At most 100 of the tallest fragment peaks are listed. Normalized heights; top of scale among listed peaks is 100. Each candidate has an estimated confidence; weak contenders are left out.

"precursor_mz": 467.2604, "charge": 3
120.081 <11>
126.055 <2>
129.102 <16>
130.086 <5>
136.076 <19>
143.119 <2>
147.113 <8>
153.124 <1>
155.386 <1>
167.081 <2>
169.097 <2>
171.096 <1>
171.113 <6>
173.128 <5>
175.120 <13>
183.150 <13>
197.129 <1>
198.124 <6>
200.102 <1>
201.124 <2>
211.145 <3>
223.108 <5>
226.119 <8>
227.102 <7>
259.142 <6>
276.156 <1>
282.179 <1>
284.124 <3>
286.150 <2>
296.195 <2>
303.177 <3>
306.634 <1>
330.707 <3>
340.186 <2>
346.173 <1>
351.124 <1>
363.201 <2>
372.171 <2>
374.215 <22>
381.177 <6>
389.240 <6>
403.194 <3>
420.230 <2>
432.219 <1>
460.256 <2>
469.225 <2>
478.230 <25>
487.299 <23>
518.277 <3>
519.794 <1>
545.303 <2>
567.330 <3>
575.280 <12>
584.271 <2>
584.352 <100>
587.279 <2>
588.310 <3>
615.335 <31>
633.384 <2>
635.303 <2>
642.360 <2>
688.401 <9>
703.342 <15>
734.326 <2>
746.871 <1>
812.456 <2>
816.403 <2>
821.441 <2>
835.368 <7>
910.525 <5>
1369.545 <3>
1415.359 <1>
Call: [Carbamidomethyl]-APPPPADLPLAQR, probability 0.70
Labelled peaks: 169.097 [int(PA)] | 175.120 [y1] | 183.150 [int(LP-28)] | 198.124 [a2] | 200.102 [int(AQ)] | 211.145 [int(LP)] | 226.119 [b2] | 284.124 [int(PAD)] | 286.150 [y2-17] | 303.177 [y2] | 363.201 [int(PPPA)] | 374.215 [y3] | 381.177 [int(PPAD)] | 420.230 [b4] | 460.256 [int(PPPPA)] | 478.230 [int(PPPAD)] | 487.299 [y4] | 567.330 [y5-17] | 575.280 [int(PPPPAD)] | 584.352 [y5] | 588.310 [b6] | 703.342 [b7] | 812.456 [y7]

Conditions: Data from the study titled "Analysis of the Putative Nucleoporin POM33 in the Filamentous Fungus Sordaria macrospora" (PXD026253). Species sampled: Sordaria macrospora. Sample conditions: material: mycelium; medium: biomalt maize medium (BMM), liquid; time: 3 days growth; extract: anti-TagRFP-T pulldown, in-gel tryptic digest. The protease here was trypsin. What were the spectra measured on? Q Exactive HF. Fragment m/z values are singly charged equivalents where a charge could be assigned, and as recorded otherwise.